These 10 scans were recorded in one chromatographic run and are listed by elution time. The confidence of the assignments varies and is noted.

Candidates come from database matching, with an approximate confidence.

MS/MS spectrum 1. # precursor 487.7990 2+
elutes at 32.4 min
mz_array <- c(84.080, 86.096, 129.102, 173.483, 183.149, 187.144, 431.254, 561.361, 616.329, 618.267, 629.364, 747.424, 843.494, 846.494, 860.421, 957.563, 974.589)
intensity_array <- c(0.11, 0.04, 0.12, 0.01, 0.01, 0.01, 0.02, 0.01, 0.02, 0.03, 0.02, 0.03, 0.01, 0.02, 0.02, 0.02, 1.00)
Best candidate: KVADSKTLL [90%]
Mods: none
Calculated mass: 973.5808 Da
Matched intensity: 83%
Bonds covered: 5 of 8
Measured neutral mass: 973.583 Da
Residues the ladder does not order: A3-D4, S5-K6, T7-L8
Fragment assignments: immonium K-17 at 84.080, immonium L/I at 86.096, y5 at 561.361, b6 at 629.364, y7 at 747.424, b8 at 843.494, y8 at 846.494, parent at 974.589

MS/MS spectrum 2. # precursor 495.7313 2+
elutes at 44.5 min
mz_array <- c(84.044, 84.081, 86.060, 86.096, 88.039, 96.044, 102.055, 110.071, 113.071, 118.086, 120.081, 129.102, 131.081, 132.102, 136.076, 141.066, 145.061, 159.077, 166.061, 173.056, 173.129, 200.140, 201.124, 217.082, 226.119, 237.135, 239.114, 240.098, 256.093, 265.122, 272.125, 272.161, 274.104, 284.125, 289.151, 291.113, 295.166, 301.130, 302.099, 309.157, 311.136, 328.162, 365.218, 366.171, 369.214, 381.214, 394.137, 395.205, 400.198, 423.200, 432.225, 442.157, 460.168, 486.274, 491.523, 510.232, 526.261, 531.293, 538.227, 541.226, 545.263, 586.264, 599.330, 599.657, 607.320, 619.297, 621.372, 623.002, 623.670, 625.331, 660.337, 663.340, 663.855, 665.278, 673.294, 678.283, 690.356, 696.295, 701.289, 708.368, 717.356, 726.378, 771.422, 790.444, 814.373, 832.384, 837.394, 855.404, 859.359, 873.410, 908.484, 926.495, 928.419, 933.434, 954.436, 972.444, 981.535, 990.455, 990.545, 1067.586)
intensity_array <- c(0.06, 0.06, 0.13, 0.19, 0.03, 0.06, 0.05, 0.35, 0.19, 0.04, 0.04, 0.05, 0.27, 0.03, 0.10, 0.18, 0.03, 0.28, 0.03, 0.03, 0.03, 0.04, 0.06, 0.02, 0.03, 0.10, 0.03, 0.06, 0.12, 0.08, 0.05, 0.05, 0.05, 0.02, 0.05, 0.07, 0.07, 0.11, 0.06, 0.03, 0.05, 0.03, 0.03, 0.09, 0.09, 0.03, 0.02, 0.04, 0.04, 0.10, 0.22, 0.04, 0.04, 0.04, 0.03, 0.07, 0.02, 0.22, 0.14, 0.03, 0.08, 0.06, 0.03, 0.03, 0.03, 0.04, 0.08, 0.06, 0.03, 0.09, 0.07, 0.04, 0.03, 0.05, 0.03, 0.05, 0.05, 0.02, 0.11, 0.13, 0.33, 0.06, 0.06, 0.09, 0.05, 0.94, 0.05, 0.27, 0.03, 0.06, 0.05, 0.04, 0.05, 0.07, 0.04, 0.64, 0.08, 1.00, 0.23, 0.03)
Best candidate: GTDGEVHYL [99%]
Mods: none
Calculated mass: 989.4454 Da
Matched intensity: 51%
Bonds covered: 8 of 8
Measured neutral mass: 989.448 Da
Residues the ladder does not order: none
Fragment assignments: immonium E-18 at 84.044, immonium L/I at 86.096, immonium D at 88.039, immonium E at 102.055, immonium H at 110.071, a2 at 131.081, y1 at 132.102, immonium Y at 136.076, b2-18 at 141.066, b2 at 159.077, b3-18 at 256.093, b3 at 274.104, y2 at 295.166, internal DGE at 302.099, internal VHY at 400.198, internal GEVH at 423.200, y3 at 432.225, b5-18 at 442.157, b5 at 460.168, y4 at 531.293, b6-18 at 541.226, y5 at 660.337, b7-18 at 678.283, b7 at 696.295, y6 at 717.356, y7-18 at 814.373, y7 at 832.384, b8 at 859.359, y8 at 933.434, parent at 990.455
Probable co-eluting peptide: QQAPTVTM[Oxidation]V, charge 2, m/z 495.75; its peaks: y1 at 118.086, y2 at 265.122, b3 at 328.162, y3 at 366.171, b5 at 526.261, b6 at 625.331, y6 at 663.340, b7 at 726.378, b8 at 873.410

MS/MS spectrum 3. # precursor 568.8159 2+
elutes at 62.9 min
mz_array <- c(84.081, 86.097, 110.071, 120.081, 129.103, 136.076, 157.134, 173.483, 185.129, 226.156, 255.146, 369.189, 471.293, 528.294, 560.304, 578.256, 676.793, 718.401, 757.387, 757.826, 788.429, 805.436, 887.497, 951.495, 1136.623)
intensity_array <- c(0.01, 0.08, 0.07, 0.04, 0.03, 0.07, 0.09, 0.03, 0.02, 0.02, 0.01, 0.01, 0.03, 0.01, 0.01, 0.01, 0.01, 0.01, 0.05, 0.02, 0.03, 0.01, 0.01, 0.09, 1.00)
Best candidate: ALFSHLVNHV [99%]
Mods: none
Calculated mass: 1135.6138 Da
Matched intensity: 77%
Bonds covered: 5 of 9
Measured neutral mass: 1135.617 Da
Residues the ladder does not order: A1-L2, H5-V7, H9-V10
Fragment assignments: immonium L/I at 86.097, immonium H at 110.071, immonium F at 120.081, a2 at 157.134, b2 at 185.129, y2 at 255.146, y3 at 369.189, parent-17^2 at 560.304, y6 at 718.401, y7 at 805.436, parent at 1136.623

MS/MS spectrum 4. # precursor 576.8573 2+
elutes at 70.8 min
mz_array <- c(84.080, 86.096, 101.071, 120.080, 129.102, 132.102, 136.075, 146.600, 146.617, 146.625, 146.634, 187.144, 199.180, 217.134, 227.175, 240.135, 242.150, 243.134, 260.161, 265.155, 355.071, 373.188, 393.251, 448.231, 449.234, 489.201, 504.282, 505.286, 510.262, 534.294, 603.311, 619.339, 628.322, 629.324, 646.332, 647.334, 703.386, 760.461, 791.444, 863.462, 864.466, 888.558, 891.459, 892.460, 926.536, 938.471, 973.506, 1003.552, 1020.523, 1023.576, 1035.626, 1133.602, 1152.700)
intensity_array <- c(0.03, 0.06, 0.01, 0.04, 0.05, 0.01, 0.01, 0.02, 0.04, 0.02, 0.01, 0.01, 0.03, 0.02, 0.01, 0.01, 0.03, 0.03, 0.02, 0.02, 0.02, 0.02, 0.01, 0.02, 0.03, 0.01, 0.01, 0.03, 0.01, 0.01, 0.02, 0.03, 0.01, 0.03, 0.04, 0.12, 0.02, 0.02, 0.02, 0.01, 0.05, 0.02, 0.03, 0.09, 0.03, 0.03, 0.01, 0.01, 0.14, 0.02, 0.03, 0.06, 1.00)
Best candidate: LIPPLPEKFV [60%]; or ILEKYIKFV [20%]
The fragments do not clearly separate these candidates.
Measured neutral mass: 1151.700 Da
Fragment assignments, assuming the first: immonium K-17 at 84.080, immonium L/I at 86.096, immonium F at 120.080, a2 at 199.180, b2 at 227.175, y2 at 265.155, y3 at 393.251, y4-18 at 504.282, b7 at 760.461, b8 at 888.558, y8 at 926.536, b9 at 1035.626, parent at 1152.700

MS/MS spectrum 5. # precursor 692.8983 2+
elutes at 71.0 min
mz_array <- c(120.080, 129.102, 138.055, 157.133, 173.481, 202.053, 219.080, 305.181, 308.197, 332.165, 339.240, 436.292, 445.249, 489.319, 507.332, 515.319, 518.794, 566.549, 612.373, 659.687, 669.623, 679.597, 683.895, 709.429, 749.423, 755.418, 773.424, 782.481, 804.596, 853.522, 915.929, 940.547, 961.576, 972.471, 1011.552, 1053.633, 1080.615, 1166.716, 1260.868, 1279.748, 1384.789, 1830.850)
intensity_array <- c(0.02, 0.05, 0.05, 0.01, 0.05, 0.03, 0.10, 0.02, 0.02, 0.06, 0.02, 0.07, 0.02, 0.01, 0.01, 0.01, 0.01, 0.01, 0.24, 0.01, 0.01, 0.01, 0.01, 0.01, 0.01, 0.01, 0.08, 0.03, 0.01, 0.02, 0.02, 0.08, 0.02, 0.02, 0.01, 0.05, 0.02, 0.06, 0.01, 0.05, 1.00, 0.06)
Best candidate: AM[Oxidation]LISAGLPPLKAS [99%]
Mods: oxidation on M2
Calculated mass: 1383.7796 Da
Matched intensity: 81%
Bonds covered: 9 of 13
Measured neutral mass: 1383.782 Da
Residues the ladder does not order: A1-M2, G7-L8, P10-L11, K12-A13
Fragment assignments: b2 at 219.080, y3 at 305.181, internal LPP at 308.197, b3 at 332.165, internal PLK at 339.240, internal PPLK at 436.292, b4 at 445.249, internal PPLKA at 507.332, y5 at 515.319, y6 at 612.373, parent-18^2 at 683.895, b8-64 at 709.429, b8-18 at 755.418, b8 at 773.424, y8 at 782.481, y9 at 853.522, y10 at 940.547, y11 at 1053.633, b11 at 1080.615, y12 at 1166.716, b13 at 1279.748, parent at 1384.789

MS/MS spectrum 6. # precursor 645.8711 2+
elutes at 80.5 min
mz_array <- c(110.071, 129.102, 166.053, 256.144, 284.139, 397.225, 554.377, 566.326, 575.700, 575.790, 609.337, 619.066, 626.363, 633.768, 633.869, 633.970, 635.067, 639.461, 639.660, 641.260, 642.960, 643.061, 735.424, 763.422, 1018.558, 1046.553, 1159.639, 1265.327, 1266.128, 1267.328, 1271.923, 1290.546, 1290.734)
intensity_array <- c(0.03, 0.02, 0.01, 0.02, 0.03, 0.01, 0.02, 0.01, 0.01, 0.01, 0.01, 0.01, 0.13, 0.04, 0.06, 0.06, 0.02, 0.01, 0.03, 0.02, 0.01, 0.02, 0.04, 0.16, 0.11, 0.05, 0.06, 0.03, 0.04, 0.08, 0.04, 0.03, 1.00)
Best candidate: RLLQDHPWLL [90%]
Mods: none
Calculated mass: 1289.7244 Da
Matched intensity: 72%
Bonds covered: 4 of 9
Measured neutral mass: 1289.728 Da
Residues the ladder does not order: R1-D5, P7-W8
Fragment assignments: immonium H at 110.071, internal PWL at 397.225, b5-17 at 609.337, b5 at 626.363, a6 at 735.424, b6 at 763.422, a8 at 1018.558, b8 at 1046.553, b9 at 1159.639, parent at 1290.734

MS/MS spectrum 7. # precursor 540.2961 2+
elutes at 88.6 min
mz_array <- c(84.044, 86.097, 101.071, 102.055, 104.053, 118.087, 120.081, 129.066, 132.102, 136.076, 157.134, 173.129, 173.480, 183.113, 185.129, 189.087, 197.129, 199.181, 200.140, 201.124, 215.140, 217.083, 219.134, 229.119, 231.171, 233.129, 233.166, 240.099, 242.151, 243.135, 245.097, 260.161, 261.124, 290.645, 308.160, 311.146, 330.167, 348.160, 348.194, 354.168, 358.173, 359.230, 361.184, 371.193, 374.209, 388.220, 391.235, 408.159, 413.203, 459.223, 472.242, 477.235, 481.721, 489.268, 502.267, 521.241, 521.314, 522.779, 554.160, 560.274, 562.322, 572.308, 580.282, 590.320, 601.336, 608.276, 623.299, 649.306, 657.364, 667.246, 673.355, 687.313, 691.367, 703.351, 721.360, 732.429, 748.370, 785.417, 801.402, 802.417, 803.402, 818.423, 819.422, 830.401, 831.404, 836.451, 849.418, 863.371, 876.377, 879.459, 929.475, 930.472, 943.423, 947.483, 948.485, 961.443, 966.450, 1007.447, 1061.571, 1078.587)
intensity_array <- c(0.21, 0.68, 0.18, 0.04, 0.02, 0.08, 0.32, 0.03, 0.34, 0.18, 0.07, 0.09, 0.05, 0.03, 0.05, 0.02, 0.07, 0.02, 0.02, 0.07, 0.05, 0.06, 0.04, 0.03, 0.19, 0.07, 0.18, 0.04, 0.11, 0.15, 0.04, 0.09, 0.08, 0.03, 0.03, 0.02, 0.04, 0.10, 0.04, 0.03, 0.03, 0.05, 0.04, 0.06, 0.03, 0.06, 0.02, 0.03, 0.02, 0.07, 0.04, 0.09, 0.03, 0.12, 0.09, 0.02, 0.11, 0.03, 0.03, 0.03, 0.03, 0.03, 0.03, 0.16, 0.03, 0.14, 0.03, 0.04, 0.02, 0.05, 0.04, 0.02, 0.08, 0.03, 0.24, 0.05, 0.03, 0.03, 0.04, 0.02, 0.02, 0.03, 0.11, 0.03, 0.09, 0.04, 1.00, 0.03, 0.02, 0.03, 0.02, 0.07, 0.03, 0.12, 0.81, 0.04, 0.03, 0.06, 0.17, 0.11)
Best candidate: TVM[Oxidation]PYLQVL [95%]
Mods: oxidation on M3
Calculated mass: 1078.5733 Da
Matched intensity: 58%
Bonds covered: 6 of 8
Measured neutral mass: 1078.578 Da
Residues the ladder does not order: T1-V2, P4-Y5
Fragment assignments: immonium Q-17 at 84.044, immonium L/I at 86.097, immonium Q at 101.071, immonium M at 104.053, y1 at 132.102, immonium Y at 136.076, a2 at 173.129, b2-18 at 183.113, b2 at 201.124, y2 at 231.171, internal PY-28 at 233.129, internal LQ at 242.151, internal M[Oxidation]P at 245.097, internal PY at 261.124, b3 at 348.160, y3 at 359.230, internal PYL at 374.209, internal M[Oxidation]PY at 408.159, internal PYLQ at 502.267, internal M[Oxidation]PYL at 521.241, a5 at 580.282, internal PYLQV at 601.336, b5 at 608.276, b6-64 at 657.364, b6-18 at 703.351, b6 at 721.360, y6 at 732.429, b7-64 at 785.417, b7-18 at 831.404, b7 at 849.418, y7 at 879.459, b8-18 at 930.472, b8 at 948.485
Probable co-eluting peptide: FLSELTQQL, charge 2, m/z 539.79; its peaks: y2 at 260.161, b3 at 348.194, y3 at 388.220, b4 at 477.235, y4 at 489.268, b5 at 590.320, b6 at 691.367, y7 at 818.423, b7 at 819.422, b8 at 947.483

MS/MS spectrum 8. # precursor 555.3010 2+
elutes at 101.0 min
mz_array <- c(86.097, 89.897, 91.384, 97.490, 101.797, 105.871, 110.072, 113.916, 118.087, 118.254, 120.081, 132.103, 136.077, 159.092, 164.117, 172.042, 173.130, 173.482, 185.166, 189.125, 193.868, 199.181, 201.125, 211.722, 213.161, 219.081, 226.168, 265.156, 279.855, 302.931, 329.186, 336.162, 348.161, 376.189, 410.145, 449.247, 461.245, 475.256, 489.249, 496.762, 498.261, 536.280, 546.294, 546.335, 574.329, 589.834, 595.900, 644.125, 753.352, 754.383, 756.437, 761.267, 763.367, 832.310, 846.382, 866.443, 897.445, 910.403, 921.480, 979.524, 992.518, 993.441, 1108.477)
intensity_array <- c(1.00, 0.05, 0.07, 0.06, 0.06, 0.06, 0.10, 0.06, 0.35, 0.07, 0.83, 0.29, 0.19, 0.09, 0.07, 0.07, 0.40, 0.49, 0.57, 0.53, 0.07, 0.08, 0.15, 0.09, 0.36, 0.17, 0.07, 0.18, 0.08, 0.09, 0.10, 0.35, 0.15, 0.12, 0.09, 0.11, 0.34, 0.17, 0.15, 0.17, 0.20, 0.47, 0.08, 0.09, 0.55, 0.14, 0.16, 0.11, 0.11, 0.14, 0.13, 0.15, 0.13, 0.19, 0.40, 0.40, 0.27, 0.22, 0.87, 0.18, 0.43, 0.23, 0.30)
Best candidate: VLFDVSIM[Oxidation]AV [99%]
Mods: oxidation on M8
Calculated mass: 1108.5838 Da
Matched intensity: 56%
Bonds covered: 7 of 9
Measured neutral mass: 1108.587 Da
Residues the ladder does not order: V1-L2, F3-D4
Fragment assignments: immonium L/I at 86.097, y1 at 118.087, immonium F at 120.081, internal SI-28 at 173.130, a2 at 185.166, y2 at 189.125, internal SI at 201.125, b2 at 213.161, internal M[Oxidation]A at 219.081, y3 at 336.162, internal SIM[Oxidation] at 348.161, internal LFD at 376.189, y4 at 449.247, b4 at 475.256, y5 at 536.280, parent-18^2 at 546.294, a5 at 546.335, b5 at 574.329, b7-18 at 756.437, y8 at 897.445, b8 at 921.480, b9 at 992.518

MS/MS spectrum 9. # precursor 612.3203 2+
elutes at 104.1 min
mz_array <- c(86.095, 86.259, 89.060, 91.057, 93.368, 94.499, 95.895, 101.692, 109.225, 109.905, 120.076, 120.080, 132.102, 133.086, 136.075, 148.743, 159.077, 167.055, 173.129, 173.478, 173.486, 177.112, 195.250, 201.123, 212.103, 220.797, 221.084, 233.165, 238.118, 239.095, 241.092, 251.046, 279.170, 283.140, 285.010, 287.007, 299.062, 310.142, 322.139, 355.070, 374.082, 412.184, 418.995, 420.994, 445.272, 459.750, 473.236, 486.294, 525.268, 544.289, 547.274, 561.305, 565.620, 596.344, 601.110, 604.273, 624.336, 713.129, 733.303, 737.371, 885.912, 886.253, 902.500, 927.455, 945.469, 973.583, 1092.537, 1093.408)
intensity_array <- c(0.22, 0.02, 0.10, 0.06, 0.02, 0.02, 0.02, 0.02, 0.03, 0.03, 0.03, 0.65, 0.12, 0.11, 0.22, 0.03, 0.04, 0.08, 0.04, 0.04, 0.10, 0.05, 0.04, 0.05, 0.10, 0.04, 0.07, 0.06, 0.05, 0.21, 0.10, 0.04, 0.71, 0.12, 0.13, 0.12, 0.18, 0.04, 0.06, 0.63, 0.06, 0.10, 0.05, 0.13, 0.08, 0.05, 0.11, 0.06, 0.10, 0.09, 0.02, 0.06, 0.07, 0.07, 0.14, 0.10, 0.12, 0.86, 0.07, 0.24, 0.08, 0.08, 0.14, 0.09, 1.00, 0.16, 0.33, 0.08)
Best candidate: SAYPNAELVFL [99%]
Mods: none
Calculated mass: 1222.6234 Da
Matched intensity: 44%
Bonds covered: 5 of 10
Measured neutral mass: 1222.626 Da
Residues the ladder does not order: S1-A2, P4-A6, E7-V9
Fragment assignments: immonium L/I at 86.095, immonium F at 120.080, y1 at 132.102, immonium Y at 136.075, b2 at 159.077, y2 at 279.170, internal PNA at 283.140, b3 at 322.139, internal PNAE at 412.184, internal PNAEL at 525.268, b6 at 604.273, internal PNAELV at 624.336, y8 at 902.500, b9-18 at 927.455, b9 at 945.469, b10 at 1092.537

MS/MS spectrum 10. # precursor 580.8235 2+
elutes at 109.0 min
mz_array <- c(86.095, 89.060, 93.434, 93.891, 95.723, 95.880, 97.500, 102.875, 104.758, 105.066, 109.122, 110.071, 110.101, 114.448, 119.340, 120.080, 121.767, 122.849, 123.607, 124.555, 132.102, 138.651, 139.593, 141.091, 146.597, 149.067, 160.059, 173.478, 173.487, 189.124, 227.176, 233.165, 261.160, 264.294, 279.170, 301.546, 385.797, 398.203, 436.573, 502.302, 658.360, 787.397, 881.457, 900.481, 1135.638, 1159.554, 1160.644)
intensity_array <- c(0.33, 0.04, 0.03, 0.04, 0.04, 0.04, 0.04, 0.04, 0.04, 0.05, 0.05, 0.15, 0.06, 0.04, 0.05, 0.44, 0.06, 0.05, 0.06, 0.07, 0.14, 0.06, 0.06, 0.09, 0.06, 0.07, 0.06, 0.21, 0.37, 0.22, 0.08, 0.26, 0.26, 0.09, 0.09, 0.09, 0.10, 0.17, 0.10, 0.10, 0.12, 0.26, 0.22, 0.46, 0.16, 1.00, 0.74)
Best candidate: FLIELFHEL [99%]
Mods: none
Calculated mass: 1159.6277 Da
Matched intensity: 29%
Bonds covered: 5 of 8
Measured neutral mass: 1159.632 Da
Residues the ladder does not order: F1-L2, L5-F6, H7-E8
Fragment assignments: immonium L/I at 86.095, immonium H at 110.071, immonium F at 120.080, y1 at 132.102, a2 at 233.165, b2 at 261.160, y3 at 398.203, y5 at 658.360, y6 at 787.397

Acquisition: Taxon: Homo sapiens. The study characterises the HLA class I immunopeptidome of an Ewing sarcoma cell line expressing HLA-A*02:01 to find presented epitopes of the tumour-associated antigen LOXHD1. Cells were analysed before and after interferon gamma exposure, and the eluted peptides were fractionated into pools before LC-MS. Conditions of this sample: run type: fraction series; strain: SK-N-MC expressing HLA-A*02:01; material: cells; health: Ewing sarcoma; treatment: untreated; extract: HLA class I peptides (bb7.2 immunoprecipitation); fraction: 6. Prep note: protease digestion skipped. Data acquired on Orbitrap Fusion.